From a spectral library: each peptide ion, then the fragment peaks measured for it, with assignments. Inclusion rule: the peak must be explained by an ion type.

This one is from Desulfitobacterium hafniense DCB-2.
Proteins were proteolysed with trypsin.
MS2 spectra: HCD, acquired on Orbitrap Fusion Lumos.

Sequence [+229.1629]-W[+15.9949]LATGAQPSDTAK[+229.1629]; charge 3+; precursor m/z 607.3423
	774.441   1.00 b5
	230.172   0.94 tag ion
	847.479   0.87 y6
	376.279   0.72 y1
	750.425   0.68 y5
	447.317   0.67 y2
	545.334   0.63 b2
	845.479   0.57 b6
	548.366   0.57 y3
	616.371   0.51 b3
	663.393   0.48 y4
	432.249   0.45 b1
	973.538   0.35 b7
	717.419   0.30 b4
	756.430   0.25 b5-H2O
	817.484   0.24 a6
	157.099   0.22 internal PS-CO
	101.072   0.20 imm. Q
	300.122   0.15 internal PSD
	185.094   0.15 internal PS
	732.414   0.14 y5-H2O
	517.339   0.14 a2
	424.244   0.14 y6++
	226.120   0.13 internal QP
	945.541   0.12 a7
	829.468   0.12 y6-H2O
	685.890   0.10 y12-H2O++
	282.111   0.09 internal PSD-H2O
	401.171   0.08 internal PSDT
	645.382   0.07 y4-H2O
	159.078   0.07 internal TG
	212.105   0.07 internal ATG-H2O
	598.360   0.07 b3-H2O
	230.116   0.07 internal ATG
	699.407   0.06 b4-H2O
	479.270   0.06 y7-H2O++
	185.130   0.05 internal LA
	200.105   0.05 internal AQ
	746.445   0.05 a5
	689.422   0.05 a4
	827.469   0.05 b6-H2O
	955.531   0.05 b7-H2O
	530.354   0.04 y3-H2O
	217.084   0.04 internal DT
Match confidence: probable

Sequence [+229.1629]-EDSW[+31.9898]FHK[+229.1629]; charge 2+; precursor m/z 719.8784
	230.172   1.00 tag ion
	779.346   0.96 b4
	376.279   0.73 y1
	474.244   0.71 b2
	660.408   0.68 y3
	513.339   0.47 y2
	561.276   0.36 b3
	926.415   0.26 b5
	761.335   0.23 b4-H2O
	359.216   0.23 b1
	965.510   0.22 y5
	1063.476   0.18 b6
	110.072   0.16 imm. H
	285.137   0.14 internal FH
	331.221   0.14 a1
	898.420   0.13 a5
	533.281   0.11 a3
	1080.534   0.10 y6
	1035.479   0.09 a6
	710.872   0.08 precursor-H2O++
	257.142   0.06 internal FH-CO
	543.265   0.05 b3-H2O
	1045.463   0.04 b6-H2O
	908.410   0.03 b5-H2O
	359.252   0.03 y1-NH3
	878.479   0.03 y4
	120.082   0.03 imm. F
	860.466   0.03 y4-H2O
	306.111   0.03 internal SW[+31.9898]
	288.100   0.02 internal SW[+31.9898]-H2O
Match confidence: probable